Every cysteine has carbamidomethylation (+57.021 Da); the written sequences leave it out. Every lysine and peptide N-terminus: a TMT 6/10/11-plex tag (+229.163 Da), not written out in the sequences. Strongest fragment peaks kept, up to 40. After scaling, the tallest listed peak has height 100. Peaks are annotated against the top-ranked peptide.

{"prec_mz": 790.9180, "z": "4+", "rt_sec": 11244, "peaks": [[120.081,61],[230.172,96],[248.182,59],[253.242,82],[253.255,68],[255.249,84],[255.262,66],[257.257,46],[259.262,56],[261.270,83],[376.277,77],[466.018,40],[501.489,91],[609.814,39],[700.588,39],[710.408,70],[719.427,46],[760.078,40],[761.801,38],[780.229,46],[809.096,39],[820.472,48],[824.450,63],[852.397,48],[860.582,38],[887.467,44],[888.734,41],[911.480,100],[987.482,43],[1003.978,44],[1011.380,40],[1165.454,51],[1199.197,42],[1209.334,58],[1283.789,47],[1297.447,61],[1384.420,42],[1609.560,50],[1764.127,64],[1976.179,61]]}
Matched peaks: 120.081 = imm(F); 230.172 = whole tag; 376.277 = y1; 710.408 = b4; 719.427 = y4; 820.472 = y5; 824.450 = b5; 911.480 = b6
Leading candidate: IYFGNSIPQMFMDPSGVVQTSQQK 90%
Mods: only the fixed ones; Theoretical neutral mass: 3159.6139 Da; Intensity explained: 25%; Bond coverage: 6 of 23; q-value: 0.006; Source protein: Band 7 domain-containing protein (MGAL_10B043190, A0A8B6GGD0); Position in protein: 295-318

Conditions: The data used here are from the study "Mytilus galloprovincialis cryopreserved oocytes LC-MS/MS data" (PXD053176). The sample under study is from Mytilus galloprovincialis. Sample conditions: material: oocytes; multiplexed conditions: seawater control, DMSO 1.5 M, ethylene glycol 1.5 M, each cryoprotectant with flash freezing or monitored slow freezing; fraction: 8. Proteolysis: trypsin. MS/MS acquired on LTQ Orbitrap Elite.